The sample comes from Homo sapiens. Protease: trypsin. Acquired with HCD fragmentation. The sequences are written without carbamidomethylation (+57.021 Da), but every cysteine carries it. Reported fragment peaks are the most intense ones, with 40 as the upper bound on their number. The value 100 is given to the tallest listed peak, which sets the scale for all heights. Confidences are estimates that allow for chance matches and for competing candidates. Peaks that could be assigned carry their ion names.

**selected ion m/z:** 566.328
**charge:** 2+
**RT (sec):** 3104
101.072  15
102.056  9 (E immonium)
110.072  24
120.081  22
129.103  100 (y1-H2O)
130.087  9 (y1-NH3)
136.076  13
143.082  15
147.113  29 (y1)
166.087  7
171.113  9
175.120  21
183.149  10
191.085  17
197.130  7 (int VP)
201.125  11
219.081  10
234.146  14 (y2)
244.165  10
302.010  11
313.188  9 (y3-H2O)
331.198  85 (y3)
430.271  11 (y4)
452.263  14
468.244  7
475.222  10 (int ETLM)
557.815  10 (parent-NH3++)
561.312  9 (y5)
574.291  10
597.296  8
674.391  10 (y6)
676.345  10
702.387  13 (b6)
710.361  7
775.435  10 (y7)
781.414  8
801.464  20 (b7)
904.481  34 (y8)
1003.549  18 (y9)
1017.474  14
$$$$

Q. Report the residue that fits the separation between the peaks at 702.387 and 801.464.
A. For a gap of 99.077, the match is valine (V), with residue mass 99.068.

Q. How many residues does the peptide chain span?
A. It contains 10 residues.

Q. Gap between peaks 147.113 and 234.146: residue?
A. They sit 87.033 apart, and that matches serine (S) (residue mass 87.032).

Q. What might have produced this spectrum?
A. KVETLMVPSK
Match confidence: 0.99

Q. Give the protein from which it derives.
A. Kinectin (KTN1, Q86UP2), residues 180 to 189.

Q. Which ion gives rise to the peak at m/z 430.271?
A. The peak at m/z 430.271 is y4: the last 4 residues (VPSK), charge 1+.